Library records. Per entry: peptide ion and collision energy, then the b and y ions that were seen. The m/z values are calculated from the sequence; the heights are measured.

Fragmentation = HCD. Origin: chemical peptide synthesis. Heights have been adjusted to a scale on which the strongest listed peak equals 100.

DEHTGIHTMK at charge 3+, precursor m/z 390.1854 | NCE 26
mz:147.113 int:68 "y1+"
mz:245.077 int:31 "b2+"
mz:258.634 int:65 "y4++"
mz:278.153 int:27 "y2+"
mz:315.176 int:2 "y5++"
mz:343.686 int:19 "y6++"
mz:379.201 int:69 "y3+"
mz:382.136 int:23 "b3+"
mz:394.210 int:69 "y7++"
mz:395.678 int:54 "b7++"
mz:446.201 int:58 "b8++"
mz:462.740 int:100 "y8++"
mz:483.183 int:10 "b4+"
mz:511.722 int:17 "b9++"
mz:516.260 int:36 "y4+"
mz:540.205 int:41 "b5+"
mz:629.344 int:4 "y5+"
mz:653.289 int:42 "b6+"
mz:686.365 int:23 "y6+"
mz:787.413 int:18 "y7+"
mz:790.348 int:3 "b7+"

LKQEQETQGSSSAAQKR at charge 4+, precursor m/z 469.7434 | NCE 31
mz:175.119 int:6 "y1+"
mz:242.186 int:11 "b2+"
mz:287.177 int:6 "y5++"
mz:303.214 int:6 "y2+"
mz:330.693 int:11 "y6++"
mz:370.245 int:5 "b3+"
mz:374.209 int:22 "y7++"
mz:417.725 int:11 "y8++"
mz:429.222 int:7 "b7++"
mz:431.272 int:12 "y3+"
mz:446.236 int:100 "y9++"
mz:502.310 int:15 "y4+"
mz:510.265 int:26 "y10++"
mz:560.789 int:20 "y11++"
mz:573.347 int:20 "y5+"
mz:625.310 int:6 "y12++"
mz:660.379 int:12 "y6+"
mz:747.411 int:12 "y7+"
mz:756.389 int:7 "b6+"
mz:857.436 int:6 "b7+"
mz:891.464 int:18 "y9+"

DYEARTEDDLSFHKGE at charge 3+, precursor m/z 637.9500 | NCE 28
mz:148.060 int:12 "y1+"
mz:205.082 int:6 "y2+"
mz:235.622 int:4 "y4++"
mz:279.098 int:29 "b2+"
mz:309.156 int:11 "y5++"
mz:333.177 int:23 "y3+"
mz:352.672 int:26 "y6++"
mz:408.140 int:7 "b3+"
mz:409.214 int:31 "y7++"
mz:433.188 int:2 "b7++"
mz:466.727 int:17 "y8++"
mz:470.236 int:30 "y4+"
mz:479.177 int:1 "b4+"
mz:490.701 int:2 "b8++"
mz:524.241 int:5 "y9++"
mz:548.215 int:11 "b9++"
mz:604.757 int:2 "b10++"
mz:617.304 int:28 "y5+"
mz:635.278 int:4 "b5+"
mz:648.273 int:6 "b11++"
mz:704.336 int:53 "y6+"
mz:717.336 int:7 "y12++"
mz:736.326 int:1 "b6+"
mz:752.855 int:41 "y13++"
mz:790.337 int:5 "b13++"
mz:817.376 int:100 "y14++"
mz:854.384 int:8 "b14++"
mz:865.369 int:5 "b7+"
mz:882.895 int:3 "b15++"
mz:898.908 int:3 "y15++"
mz:932.447 int:5 "y8+"
mz:980.396 int:11 "b8+"
mz:1047.474 int:3 "y9+"
mz:1095.422 int:53 "b9+"
mz:1208.507 int:7 "b10+"
mz:1295.539 int:4 "b11+"
mz:1442.607 int:2 "b12+"

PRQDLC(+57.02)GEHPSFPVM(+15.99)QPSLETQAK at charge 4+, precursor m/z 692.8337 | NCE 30
mz:147.113 int:5 "y1+"
mz:218.150 int:5 "y2+"
mz:254.161 int:1 "b2+"
mz:346.208 int:4 "y3+"
mz:382.220 int:1 "b3+"
mz:426.528 int:1 "b11+++"
mz:437.237 int:33 "y8++"
mz:447.256 int:12 "y4+"
mz:475.551 int:3 "b12+++"
mz:497.247 int:5 "b4+"
mz:507.902 int:3 "b13+++"
mz:540.924 int:1 "b14+++"
mz:547.246 int:11 "b9++"
mz:574.784 int:3 "y10++"
mz:576.299 int:11 "y5+"
mz:589.936 int:3 "b15+++"
mz:595.772 int:3 "b10++"
mz:610.331 int:2 "b5+"
mz:639.288 int:12 "b11++"
mz:689.383 int:10 "y6+"
mz:712.822 int:100 "b12++"
mz:761.349 int:12 "b13++"
mz:770.361 int:2 "b6+"
mz:776.415 int:16 "y7+"
mz:810.883 int:78 "b14++"
mz:838.422 int:2 "y15++"
mz:873.468 int:76 "y8+"
mz:884.401 int:24 "b15++"
mz:948.430 int:8 "b16++"
mz:956.425 int:6 "b8+"
mz:1001.526 int:6 "y9+"
mz:1093.484 int:11 "b9+"
mz:1148.562 int:2 "y10+"
mz:1424.638 int:2 "b12+"

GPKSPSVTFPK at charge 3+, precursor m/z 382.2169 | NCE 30
mz:147.113 int:11 "y1+"
mz:155.081 int:6 "b2+"
mz:196.121 int:1 "y3++"
mz:234.134 int:7 "b5++"
mz:244.166 int:100 "y2+"
mz:246.644 int:5 "y4++"
mz:277.650 int:5 "b6++"
mz:283.176 int:12 "b3+"
mz:296.179 int:2 "y5++"
mz:370.208 int:25 "b4+"
mz:377.708 int:2 "b8++"
mz:388.221 int:2 "y7++"
mz:391.234 int:21 "y3+"
mz:467.261 int:2 "b5+"
mz:492.282 int:57 "y4+"
mz:554.293 int:40 "b6+"
mz:591.350 int:18 "y5+"
mz:653.362 int:8 "b7+"
mz:678.382 int:6 "y6+"
mz:754.409 int:1 "b8+"
mz:775.435 int:1 "y7+"

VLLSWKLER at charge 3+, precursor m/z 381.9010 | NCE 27
mz:175.119 int:12 "y1+"
mz:213.160 int:17 "b2+"
mz:273.174 int:5 "y4++"
mz:304.162 int:8 "y2+"
mz:366.214 int:25 "y5++"
mz:409.730 int:73 "y6++"
mz:417.246 int:35 "y3+"
mz:466.272 int:100 "y7++"
mz:522.814 int:52 "y8++"
mz:545.341 int:48 "y4+"
mz:731.420 int:28 "y5+"
mz:818.452 int:57 "y6+"
mz:931.536 int:4 "y7+"

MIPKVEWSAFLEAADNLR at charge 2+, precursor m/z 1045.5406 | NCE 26
mz:175.119 int:1 "y1+"
mz:245.132 int:2 "b2+"
mz:288.203 int:1 "y2+"
mz:402.246 int:3 "y3+"
mz:470.280 int:1 "b4+"
mz:517.273 int:2 "y4+"
mz:569.348 int:6 "b5+"
mz:588.310 int:1 "y5+"
mz:659.347 int:4 "y6+"
mz:698.391 int:4 "b6+"
mz:788.390 int:4 "y7+"
mz:884.470 int:3 "b7+"
mz:901.474 int:5 "y8+"
mz:923.478 int:100 "y16++"
mz:971.502 int:1 "b8+"
mz:980.020 int:2 "y17++"
mz:1042.539 int:2 "b9+"
mz:1048.542 int:6 "y9+"
mz:1119.579 int:5 "y10+"
mz:1189.607 int:2 "b10+"
mz:1206.611 int:7 "y11+"
mz:1302.692 int:1 "b11+"
mz:1392.691 int:6 "y12+"
mz:1431.734 int:1 "b12+"
mz:1521.733 int:6 "y13+"
mz:1620.802 int:3 "y14+"
mz:1845.949 int:1 "y16+"

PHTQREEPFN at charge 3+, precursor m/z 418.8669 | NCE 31
mz:133.061 int:67 "y1+"
mz:235.119 int:53 "b2+"
mz:280.129 int:2 "y2+"
mz:310.667 int:2 "b5++"
mz:336.167 int:1 "b3+"
mz:375.188 int:9 "b6++"
mz:377.182 int:5 "y3+"
mz:439.709 int:100 "b7++"
mz:488.236 int:51 "b8++"
mz:561.770 int:4 "b9++"
mz:620.326 int:1 "b5+"
mz:749.369 int:1 "b6+"
mz:878.411 int:20 "b7+"

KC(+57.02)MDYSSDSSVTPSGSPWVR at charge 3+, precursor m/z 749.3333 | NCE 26
mz:175.119 int:4 "y1+"
mz:443.233 int:53 "y8++"
mz:493.756 int:23 "y9++"
mz:494.181 int:2 "b8++"
mz:537.697 int:2 "b9++"
mz:557.319 int:6 "y4+"
mz:644.352 int:2 "y5+"
mz:681.271 int:29 "b12++"
mz:698.264 int:4 "b5+"
mz:701.373 int:10 "y6+"
mz:729.797 int:17 "b13++"
mz:731.352 int:7 "y14++"
mz:788.405 int:13 "y7+"
mz:885.458 int:100 "y8+"
mz:986.505 int:27 "y9+"
mz:1085.574 int:2 "y10+"
mz:1161.419 int:11 "b10+"
mz:1260.487 int:10 "b11+"
mz:1361.535 int:11 "b12+"

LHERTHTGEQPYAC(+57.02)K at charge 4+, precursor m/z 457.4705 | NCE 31
mz:147.113 int:37 "y1+"
mz:251.150 int:32 "b2+"
mz:307.143 int:52 "y2+"
mz:319.652 int:58 "y5++"
mz:354.509 int:9 "b9+++"
mz:378.181 int:87 "y3+"
mz:380.193 int:3 "b3+"
mz:387.704 int:12 "b6++"
mz:397.195 int:17 "b10+++"
mz:438.228 int:5 "b7++"
mz:466.738 int:20 "b8++"
mz:483.230 int:10 "y12+++"
mz:531.260 int:100 "b9++"
mz:541.244 int:63 "y4+"
mz:595.289 int:69 "b10++"
mz:638.297 int:63 "y5+"
mz:774.401 int:12 "b6+"